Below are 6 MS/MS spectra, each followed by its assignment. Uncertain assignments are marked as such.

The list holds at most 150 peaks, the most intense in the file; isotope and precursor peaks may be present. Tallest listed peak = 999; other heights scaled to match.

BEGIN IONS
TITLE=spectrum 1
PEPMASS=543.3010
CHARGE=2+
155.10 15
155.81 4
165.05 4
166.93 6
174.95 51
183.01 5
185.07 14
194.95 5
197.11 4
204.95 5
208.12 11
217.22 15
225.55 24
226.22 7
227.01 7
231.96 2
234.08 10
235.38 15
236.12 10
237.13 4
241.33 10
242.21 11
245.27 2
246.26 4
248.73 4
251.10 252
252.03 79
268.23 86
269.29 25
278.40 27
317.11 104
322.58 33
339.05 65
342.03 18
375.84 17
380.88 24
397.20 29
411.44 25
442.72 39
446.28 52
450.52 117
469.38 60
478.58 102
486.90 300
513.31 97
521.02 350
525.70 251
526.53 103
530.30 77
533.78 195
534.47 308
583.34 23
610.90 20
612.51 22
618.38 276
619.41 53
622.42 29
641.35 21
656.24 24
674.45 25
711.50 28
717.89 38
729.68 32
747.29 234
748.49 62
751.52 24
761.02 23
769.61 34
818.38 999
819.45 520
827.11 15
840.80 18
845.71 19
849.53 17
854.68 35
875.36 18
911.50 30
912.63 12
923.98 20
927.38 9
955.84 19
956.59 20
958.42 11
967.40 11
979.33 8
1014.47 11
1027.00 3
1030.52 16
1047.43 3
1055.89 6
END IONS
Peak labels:
y1: 174.95
b2-NH3: 251.10
b2: 268.23
y3: 317.11
b3: 339.05
y4: 446.28
y5-NH3: 530.30
parent-H2O^2: 534.47
y6: 618.38
y6 isotope: 619.41
b6-H2O: 622.42
y7: 747.29
y7 isotope: 748.49
b7-H2O: 751.52
y8: 818.38
y8 isotope: 819.45
b9: 911.50
b9 isotope: 912.63
Best hit: (+26.02)-LKAEATEAAR
Probability: 0.50

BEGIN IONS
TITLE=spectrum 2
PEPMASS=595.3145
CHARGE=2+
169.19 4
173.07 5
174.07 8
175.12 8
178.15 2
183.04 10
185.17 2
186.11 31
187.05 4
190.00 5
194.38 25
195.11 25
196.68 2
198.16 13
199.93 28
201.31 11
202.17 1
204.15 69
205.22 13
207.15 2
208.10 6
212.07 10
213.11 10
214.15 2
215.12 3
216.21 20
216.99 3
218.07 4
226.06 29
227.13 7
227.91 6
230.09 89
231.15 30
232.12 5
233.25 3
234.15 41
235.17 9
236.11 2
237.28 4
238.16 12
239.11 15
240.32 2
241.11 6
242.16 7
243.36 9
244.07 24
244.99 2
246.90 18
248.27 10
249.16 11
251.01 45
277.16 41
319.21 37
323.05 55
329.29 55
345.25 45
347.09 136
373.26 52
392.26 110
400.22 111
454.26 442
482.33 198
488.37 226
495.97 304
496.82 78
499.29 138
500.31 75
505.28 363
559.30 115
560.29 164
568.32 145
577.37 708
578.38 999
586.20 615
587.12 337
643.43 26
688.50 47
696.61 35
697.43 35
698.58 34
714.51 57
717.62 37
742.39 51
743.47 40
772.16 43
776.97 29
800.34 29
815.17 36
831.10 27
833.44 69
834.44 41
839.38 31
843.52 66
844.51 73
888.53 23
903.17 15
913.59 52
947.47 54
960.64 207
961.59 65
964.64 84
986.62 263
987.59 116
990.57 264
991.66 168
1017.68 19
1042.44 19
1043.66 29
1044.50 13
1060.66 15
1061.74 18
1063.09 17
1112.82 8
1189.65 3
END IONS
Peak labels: no ion series assigned
Best hit: unknown

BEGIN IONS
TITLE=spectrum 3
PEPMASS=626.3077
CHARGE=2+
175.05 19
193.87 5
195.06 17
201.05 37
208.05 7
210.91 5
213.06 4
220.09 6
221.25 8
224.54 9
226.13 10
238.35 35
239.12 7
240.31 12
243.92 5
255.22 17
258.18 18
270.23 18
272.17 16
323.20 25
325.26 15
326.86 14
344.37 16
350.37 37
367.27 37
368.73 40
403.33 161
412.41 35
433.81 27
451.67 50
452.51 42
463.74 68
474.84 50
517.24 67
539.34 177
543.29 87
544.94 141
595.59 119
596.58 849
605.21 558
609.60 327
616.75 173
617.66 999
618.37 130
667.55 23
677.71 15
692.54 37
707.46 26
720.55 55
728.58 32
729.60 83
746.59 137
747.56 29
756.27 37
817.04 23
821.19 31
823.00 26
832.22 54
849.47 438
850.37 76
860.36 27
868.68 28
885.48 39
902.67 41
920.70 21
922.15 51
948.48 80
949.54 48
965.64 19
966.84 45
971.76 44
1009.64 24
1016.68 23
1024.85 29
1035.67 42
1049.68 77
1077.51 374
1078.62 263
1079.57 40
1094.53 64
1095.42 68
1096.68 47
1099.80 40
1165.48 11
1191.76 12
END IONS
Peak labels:
b3: 350.37
y3: 403.33
b9^2: 539.34
y9^2: 544.94
parent-H2O^2: 617.66
b6: 720.55
y6-H2O: 728.58
y6-NH3: 729.60
y6: 746.59
y6 isotope: 747.56
b7: 849.47
b7 isotope: 850.37
y7-NH3: 885.48
y7: 902.67
b8: 948.48
b8 isotope: 949.54
b9: 1077.51
b9 isotope: 1078.62
Best hit: (+26.02)-HGERDVEVER
Probability: 0.85

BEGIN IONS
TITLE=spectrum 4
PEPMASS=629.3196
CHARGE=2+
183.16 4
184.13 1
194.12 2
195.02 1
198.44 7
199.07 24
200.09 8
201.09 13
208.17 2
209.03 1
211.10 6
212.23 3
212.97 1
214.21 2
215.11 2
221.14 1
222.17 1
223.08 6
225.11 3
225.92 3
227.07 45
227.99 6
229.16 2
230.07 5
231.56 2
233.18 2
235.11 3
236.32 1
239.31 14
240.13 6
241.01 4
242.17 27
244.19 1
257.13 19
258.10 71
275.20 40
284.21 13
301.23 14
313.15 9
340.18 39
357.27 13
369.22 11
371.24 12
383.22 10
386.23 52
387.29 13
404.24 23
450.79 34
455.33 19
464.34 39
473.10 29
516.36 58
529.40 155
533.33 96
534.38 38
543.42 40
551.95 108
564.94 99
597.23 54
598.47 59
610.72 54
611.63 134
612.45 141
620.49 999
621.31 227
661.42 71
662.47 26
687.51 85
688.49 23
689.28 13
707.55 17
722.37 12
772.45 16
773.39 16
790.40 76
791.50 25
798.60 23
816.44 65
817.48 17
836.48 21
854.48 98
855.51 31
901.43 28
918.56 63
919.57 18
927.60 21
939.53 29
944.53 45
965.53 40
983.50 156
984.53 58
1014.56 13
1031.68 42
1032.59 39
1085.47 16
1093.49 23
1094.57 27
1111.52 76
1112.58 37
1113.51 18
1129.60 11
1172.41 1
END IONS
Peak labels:
a2: 199.07
b2: 227.07
y2-NH3: 258.10
y2: 275.20
b3: 340.18
y3-H2O: 386.23
y3-H2O isotope: 387.29
y3: 404.24
y4: 533.33
y4 isotope: 534.38
y9^2: 551.95
b5: 597.23
parent-H2O^2: 620.49
y5: 661.42
y5 isotope: 662.47
y6: 790.40
y6 isotope: 791.50
b7-H2O: 836.48
b7: 854.48
b7 isotope: 855.51
y7-NH3: 901.43
y7: 918.56
y7 isotope: 919.57
b8-H2O: 965.53
b8: 983.50
b8 isotope: 984.53
y8: 1031.68
b9-H2O: 1093.49
b9-NH3: 1094.57
b9: 1111.52
b9 isotope: 1112.58
Best hit: (+26.02)-EALQEKEEQK
Probability: 0.90

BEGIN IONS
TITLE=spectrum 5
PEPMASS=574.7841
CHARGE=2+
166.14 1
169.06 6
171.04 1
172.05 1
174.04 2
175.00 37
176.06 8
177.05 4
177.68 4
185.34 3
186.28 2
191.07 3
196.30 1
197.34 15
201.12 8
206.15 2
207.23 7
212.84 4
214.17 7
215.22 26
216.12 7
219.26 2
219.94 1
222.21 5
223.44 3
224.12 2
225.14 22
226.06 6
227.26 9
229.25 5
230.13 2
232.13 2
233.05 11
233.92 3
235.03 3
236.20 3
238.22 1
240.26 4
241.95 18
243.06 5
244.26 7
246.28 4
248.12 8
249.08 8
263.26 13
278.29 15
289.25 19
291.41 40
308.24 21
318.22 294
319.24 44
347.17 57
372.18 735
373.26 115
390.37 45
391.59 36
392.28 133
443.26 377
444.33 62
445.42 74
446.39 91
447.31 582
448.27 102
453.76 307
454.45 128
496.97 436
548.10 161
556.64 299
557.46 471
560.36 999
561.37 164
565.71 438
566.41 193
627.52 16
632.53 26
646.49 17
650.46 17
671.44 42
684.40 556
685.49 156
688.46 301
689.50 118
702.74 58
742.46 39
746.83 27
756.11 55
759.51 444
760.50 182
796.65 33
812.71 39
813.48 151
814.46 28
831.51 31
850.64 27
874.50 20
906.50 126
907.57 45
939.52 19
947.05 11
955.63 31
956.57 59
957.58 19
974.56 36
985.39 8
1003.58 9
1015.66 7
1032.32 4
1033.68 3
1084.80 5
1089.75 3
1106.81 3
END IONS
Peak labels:
a2: 215.22
b2-H2O: 225.14
y2: 318.22
b3-H2O: 372.18
b3-H2O isotope: 373.26
b3: 390.37
b4-H2O: 443.26
b4-H2O isotope: 444.33
y3: 447.31
y3 isotope: 448.27
y7^2: 453.76
y4: 560.36
y4 isotope: 561.37
parent-H2O^2: 565.71
y5-NH3: 671.44
b6-H2O: 684.40
b6-H2O isotope: 685.49
y5: 688.46
y5 isotope: 689.50
y6-NH3: 742.46
y6: 759.51
y6 isotope: 760.50
b7-H2O: 813.48
b7: 831.51
y7: 906.50
y7 isotope: 907.57
b8-H2O: 956.57
b8: 974.56
Best hit: EIM(+15.99)AQLEE(+14.02)R
Probability: 0.90

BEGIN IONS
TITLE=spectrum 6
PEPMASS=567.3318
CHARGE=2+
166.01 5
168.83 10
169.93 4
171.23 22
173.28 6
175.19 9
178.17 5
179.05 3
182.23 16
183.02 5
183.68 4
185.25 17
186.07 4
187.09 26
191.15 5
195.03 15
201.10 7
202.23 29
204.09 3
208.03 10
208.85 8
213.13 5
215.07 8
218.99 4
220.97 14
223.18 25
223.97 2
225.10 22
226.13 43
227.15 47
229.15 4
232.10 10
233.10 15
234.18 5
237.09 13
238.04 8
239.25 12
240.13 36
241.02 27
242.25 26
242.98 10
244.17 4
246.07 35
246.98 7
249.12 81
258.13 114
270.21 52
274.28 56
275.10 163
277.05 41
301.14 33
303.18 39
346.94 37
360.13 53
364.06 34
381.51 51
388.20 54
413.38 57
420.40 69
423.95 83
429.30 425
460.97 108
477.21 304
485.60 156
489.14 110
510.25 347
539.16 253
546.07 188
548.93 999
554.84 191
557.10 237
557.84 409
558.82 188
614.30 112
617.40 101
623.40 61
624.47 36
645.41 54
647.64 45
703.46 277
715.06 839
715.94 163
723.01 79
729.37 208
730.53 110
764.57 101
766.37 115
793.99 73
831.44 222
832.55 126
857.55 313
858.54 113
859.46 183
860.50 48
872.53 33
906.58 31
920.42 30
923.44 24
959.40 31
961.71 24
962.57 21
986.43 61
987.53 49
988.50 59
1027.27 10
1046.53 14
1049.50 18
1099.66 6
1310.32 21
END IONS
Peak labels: no ion series assigned
Best hit: unknown

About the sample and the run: The sample was taken from Homo sapiens. Protease for the digest: trypsin. MS2 resolution: low (0.5 m/z tolerance).